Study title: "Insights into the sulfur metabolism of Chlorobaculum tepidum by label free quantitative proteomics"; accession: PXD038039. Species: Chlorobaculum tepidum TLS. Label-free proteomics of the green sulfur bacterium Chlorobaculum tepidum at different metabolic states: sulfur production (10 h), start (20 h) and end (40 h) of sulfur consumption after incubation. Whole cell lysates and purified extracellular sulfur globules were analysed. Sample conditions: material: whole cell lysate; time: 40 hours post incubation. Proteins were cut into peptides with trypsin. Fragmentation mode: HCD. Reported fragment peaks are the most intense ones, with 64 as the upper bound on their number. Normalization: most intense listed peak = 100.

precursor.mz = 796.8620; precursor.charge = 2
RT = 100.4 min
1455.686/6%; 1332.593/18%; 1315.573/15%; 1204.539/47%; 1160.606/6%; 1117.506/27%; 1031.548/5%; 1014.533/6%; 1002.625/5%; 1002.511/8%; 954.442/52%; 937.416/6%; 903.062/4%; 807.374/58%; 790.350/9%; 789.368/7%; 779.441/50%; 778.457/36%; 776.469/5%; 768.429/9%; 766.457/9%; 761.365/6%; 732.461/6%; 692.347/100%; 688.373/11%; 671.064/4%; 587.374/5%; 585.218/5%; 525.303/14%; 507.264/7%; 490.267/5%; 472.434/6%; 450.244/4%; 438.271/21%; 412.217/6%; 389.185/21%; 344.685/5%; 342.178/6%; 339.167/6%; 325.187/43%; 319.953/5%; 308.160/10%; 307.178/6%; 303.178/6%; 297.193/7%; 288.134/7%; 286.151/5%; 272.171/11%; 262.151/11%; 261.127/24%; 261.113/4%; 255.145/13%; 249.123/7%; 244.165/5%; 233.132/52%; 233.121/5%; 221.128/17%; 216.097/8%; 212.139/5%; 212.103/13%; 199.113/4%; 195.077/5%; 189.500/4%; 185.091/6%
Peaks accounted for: y2 at 303.18; y3 at 450.24; y4 at 507.26; y6 at 692.35; y7 at 807.37; y8 at 954.44; y9 at 1117.51; y10 at 1204.54; y11 at 1332.59; b2 at 261.13; b3 at 389.19; y2-17 at 286.15; y7-17 at 790.35; y8-17 at 937.42; y11-17 at 1315.57; b3-64 at 325.19; b4-64 at 412.22; a2 at 233.13; int QS at 216.10
Candidate peptides:
* M(ox)LQSYFN(deam)GQGFQR: confident, 99%
Elemental formula: C70H101N19O22S; Theoretical neutral mass: 1591.7089 Da; Error: +0.3 ppm; Backbone bonds with an ion: 9 of 12; Neutral mass: 1591.709 Da